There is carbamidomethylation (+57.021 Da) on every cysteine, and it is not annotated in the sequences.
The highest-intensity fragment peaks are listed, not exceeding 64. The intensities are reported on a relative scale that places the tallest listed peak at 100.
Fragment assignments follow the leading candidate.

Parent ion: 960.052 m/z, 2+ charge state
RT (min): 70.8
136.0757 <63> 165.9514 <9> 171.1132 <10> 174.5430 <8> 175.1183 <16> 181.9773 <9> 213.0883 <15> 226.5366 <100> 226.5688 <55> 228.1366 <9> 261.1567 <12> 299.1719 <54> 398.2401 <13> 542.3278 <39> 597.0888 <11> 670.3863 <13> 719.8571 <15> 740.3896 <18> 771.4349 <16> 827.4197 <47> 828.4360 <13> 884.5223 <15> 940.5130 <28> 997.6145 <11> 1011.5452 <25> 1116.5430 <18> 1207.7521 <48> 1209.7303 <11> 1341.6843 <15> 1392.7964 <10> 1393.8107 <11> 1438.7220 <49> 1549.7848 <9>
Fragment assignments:
171.1132: b2
261.1567: y2
299.1719: b3
398.2401: b4
542.3278: y5
670.3863: y7
771.4349: y8
884.5223: y9
997.6145: y10
1207.7521: y12
Possible sequences:
1. AVQVEGQPIILTGAPALNK, probability 99%
Modifications: none
Elemental formula: C86H147N23O26
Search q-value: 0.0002
Measured neutral mass: 1918.089 Da
Stretches of unproven order: A1-V2, E5-Q7, P8-I9, G13-A14, P15-L17, N18-K19
Likely co-fragmented peptide: TKEELESDAIYYPDSQAISYSTLTR [z=3] - y1 175.1183, y6 740.3896, y8 940.5130, y9 1011.5452, b10 1116.5430, y13 1438.7220

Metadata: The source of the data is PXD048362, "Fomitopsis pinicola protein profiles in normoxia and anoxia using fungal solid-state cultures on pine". Sample species: Fomitopsis pinicola. The proteins underwent trypsin digestion. Spectra from Orbitrap Exploris 480.